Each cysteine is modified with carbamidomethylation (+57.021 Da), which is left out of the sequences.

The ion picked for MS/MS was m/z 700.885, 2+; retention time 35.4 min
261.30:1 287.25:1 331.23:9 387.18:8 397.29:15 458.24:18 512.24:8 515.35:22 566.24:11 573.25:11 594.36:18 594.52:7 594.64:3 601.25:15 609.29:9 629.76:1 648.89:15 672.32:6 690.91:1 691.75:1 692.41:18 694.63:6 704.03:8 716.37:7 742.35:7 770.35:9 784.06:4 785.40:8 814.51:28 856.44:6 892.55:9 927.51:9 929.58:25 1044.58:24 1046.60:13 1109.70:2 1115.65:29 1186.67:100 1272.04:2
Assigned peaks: 331.23 = y3 | 515.35 = y5 | 929.58 = y9 | 1044.58 = y10 | 1115.65 = y11 | 1186.67 = y12
Ranking:
#1 DVAADDISVIAALK	90%
Mods: none
Formula: C61H105N15O22
Calculated mass: 1399.7559 Da

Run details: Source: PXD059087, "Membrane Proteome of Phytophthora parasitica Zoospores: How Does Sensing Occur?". The sample was obtained from Phytophthora nicotianae. Protein cleavage by trypsin. Run on timsTOF Pro.